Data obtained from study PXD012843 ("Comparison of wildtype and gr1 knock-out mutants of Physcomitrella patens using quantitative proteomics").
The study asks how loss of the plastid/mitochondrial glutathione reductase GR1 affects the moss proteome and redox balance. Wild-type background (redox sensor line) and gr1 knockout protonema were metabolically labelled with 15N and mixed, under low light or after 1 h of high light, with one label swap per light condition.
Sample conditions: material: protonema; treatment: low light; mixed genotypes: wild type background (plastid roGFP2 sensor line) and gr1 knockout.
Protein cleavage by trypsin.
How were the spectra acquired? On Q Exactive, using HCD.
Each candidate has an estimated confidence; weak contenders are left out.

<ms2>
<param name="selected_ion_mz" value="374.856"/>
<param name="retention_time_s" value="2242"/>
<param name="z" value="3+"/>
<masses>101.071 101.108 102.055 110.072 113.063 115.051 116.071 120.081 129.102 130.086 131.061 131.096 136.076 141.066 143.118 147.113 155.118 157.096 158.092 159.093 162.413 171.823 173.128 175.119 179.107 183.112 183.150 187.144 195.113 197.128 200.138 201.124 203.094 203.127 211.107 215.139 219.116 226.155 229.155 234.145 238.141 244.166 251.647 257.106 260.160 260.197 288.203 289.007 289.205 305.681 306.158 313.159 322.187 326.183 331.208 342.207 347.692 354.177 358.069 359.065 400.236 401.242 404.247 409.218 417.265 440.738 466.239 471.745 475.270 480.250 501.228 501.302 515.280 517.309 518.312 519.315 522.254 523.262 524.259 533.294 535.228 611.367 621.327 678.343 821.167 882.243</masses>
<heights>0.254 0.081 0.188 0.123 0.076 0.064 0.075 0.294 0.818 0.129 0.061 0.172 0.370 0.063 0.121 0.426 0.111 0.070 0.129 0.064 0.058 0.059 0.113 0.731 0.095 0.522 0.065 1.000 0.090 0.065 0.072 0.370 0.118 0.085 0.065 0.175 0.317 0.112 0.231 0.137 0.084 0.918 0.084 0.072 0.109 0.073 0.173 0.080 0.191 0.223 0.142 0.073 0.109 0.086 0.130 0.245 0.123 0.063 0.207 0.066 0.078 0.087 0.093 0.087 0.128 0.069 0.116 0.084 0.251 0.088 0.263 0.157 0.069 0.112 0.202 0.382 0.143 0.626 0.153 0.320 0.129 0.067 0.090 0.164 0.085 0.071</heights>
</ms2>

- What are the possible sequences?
  1. KGGEEVGGSFR - secure

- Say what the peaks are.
  101.108 a1 | 102.055 E immonium | 120.081 F immonium | 158.092 y1-NH3 | 175.119 y1 | 322.187 y2 | 354.177 b4-H2O | 409.218 y3 | 466.239 y4 | 501.228 b5 | 523.262 y5

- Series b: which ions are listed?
  b5.

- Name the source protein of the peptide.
  Protein LOW PSII ACCUMULATION 1, chloroplastic (LOC112294883, A9SDQ5), residues 185 to 195.